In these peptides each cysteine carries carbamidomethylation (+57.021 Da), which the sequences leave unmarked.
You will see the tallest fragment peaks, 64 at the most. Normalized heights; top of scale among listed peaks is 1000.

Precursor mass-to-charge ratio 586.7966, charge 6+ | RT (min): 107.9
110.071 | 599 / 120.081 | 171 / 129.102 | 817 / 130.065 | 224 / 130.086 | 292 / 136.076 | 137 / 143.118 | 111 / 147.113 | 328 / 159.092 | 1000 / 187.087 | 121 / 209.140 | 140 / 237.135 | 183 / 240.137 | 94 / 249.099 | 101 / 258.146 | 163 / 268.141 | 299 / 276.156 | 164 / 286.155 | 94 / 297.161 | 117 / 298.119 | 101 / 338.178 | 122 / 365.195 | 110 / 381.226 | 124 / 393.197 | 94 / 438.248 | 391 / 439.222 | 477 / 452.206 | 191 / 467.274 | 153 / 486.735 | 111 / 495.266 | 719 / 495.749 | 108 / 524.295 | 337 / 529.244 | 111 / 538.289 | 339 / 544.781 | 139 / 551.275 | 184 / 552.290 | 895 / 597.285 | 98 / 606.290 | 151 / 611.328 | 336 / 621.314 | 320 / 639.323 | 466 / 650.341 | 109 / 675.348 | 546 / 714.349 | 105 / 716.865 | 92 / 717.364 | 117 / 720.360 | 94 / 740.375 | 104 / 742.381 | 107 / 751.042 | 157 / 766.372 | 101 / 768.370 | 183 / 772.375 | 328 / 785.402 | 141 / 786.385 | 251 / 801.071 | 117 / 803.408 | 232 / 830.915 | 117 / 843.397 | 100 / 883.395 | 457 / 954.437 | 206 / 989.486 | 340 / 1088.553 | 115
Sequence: (-17.03)-QRLGGGSEDAKEIM(+15.99)QHRFFAGIVWQHVYEK (99%)
Modified residues: cyclisation to pyroglutamate on the N-terminus and oxidation on M14
Theoretical neutral mass: 3514.7204 Da
Precursor error: +4.4 ppm
Share of listed intensity explained: 86%
Backbone bonds with an ion: 19 of 29
Measured neutral mass: 3514.736 Da
Peak labels:
- 147.11: y1
- 276.16: y2
- 439.22: y3
- 538.29: y4
- 675.35: y5
- 338.18: y5²⁺
- 803.41: y6
- 989.49: y7
- 1088.55: y8
- 544.78: y8²⁺
- 268.14: b2
- 381.23: b3
- 438.25: b4
- 495.27: b5
- 552.29: b6
- 639.32: b7
- 768.37: b8
- 883.40: b9
- 954.44: b10
- 606.29: b12²⁺
- 772.38: b21³⁺
- 129.10: y1-H2O
- 130.09: y1-NH3
- 258.15: y2-H2O
- 785.40: y6-H2O
- 786.39: y6-NH3
- 393.20: y6-H2O²⁺
- 486.74: y7-NH3²⁺
- 621.31: b7-H2O
- 597.29: b12-H2O²⁺
- 467.27: a5
- 524.30: a6
- 611.33: a7
- 740.38: a8
- 209.14: HV-CO internal
- 237.14: HV internal
- 286.16: VW internal
- 365.20: QHV internal
- 452.21: WQH internal
- 529.24: HVYE internal
- 551.28: VWQH internal
- 110.07: immonium H
- 120.08: immonium F
- 136.08: immonium Y
- 159.09: immonium W

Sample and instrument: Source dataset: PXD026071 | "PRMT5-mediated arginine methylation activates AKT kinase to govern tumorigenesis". Taxonomy: Homo sapiens. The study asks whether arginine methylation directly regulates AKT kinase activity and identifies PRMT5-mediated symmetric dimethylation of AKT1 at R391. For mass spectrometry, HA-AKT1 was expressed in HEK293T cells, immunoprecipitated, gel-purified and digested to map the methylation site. Conditions of this sample: strain: HEK293T; material: cells; genotype: HA-AKT1 overexpression; time: 48 h post transfection; extract: HA immunoprecipitation, AKT1 gel band. Proteolytic enzyme: trypsin. The spectra come from Orbitrap Fusion Lumos, and fragmentation was by HCD.